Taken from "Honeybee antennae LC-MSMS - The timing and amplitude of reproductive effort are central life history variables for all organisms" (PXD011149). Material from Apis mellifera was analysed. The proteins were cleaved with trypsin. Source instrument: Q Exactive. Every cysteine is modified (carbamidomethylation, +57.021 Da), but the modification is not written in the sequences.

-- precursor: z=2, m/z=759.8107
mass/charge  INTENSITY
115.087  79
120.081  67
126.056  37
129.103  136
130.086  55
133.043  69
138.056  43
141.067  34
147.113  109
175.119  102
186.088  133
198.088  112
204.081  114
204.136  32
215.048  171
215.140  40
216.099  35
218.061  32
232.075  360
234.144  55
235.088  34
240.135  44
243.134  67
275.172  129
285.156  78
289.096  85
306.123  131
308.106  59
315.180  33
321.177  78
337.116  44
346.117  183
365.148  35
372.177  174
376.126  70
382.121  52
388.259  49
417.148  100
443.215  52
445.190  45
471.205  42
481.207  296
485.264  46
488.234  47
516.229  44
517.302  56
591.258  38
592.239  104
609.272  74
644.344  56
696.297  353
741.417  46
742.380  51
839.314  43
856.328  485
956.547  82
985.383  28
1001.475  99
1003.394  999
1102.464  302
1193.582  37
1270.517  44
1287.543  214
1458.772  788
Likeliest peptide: ACGQVFCSQCSSK
ID confidence: 0.99
Next best: none
Intensity explained: 61%
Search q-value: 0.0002
From protein: Hepatocyte growth factor-regulated tyrosine kinase substrate (410510, A0A7M7TF70)
Species: Apis mellifera
Order not shown by the fragments: A1-C2, S8-Q9
Marked peaks:
120.08 → immonium F
129.10 → y1-H2O
130.09 → y1-NH3
133.04 → immonium C(cam)
147.11 → y1
186.09 → int(GQ)
198.09 → int(SQ-H2O)
204.08 → a2
216.10 → int(SQ)
218.06 → int(CG)
232.08 → b2
234.14 → y2
285.16 → int(GQV)
289.10 → b3
308.11 → int(FC)
321.18 → y3
346.12 → int(CGQ)
376.13 → int(CSQ)
481.21 → y4
591.26 → y5-H2O
592.24 → y5-NH3
696.30 → y6
856.33 → y7
985.38 → y8-H2O
1003.39 → y8
1102.46 → y9
1270.52 → y11-NH3
1287.54 → y11